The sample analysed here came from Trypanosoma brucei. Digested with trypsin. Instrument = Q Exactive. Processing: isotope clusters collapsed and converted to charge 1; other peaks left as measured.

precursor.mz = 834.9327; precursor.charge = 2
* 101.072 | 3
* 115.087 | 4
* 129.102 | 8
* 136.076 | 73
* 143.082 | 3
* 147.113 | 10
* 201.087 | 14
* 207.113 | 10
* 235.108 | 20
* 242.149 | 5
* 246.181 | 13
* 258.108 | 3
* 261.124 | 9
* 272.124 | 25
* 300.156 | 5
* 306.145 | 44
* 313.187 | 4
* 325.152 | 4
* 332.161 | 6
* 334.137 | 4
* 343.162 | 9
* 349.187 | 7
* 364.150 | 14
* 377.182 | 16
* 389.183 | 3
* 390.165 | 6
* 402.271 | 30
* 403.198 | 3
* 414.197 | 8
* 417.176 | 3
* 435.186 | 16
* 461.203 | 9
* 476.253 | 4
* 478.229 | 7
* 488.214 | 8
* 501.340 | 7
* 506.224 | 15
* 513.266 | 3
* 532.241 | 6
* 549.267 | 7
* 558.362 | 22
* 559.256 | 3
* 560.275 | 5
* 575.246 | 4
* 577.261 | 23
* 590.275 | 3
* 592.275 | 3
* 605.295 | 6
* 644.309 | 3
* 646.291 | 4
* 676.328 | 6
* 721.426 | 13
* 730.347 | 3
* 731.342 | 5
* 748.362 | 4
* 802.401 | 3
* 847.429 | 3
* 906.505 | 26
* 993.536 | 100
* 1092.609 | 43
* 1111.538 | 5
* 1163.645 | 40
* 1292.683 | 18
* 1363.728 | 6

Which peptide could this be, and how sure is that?
* AAYAEAVSANYGVGVVK (near certain)

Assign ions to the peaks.
147.11 y1
246.18 y2
402.27 y4
501.34 y5
558.36 y6
721.43 y7
906.51 y9
993.54 y10
1092.61 y11
1163.65 y12
1292.68 y13
1363.73 y14
143.08 b2
306.15 b3
377.18 b4
506.22 b5
577.26 b6
676.33 b7
129.10 y1-18
488.21 b5-18
559.26 b6-18
115.09 a2
349.19 a4
478.23 a5
549.27 a6
201.09 int AE
207.11 int AY-28
235.11 int AY
272.12 int AEA
300.16 int EAV
313.19 int GVGV
364.15 int YAE
435.19 int AYAE
136.08 immonium Y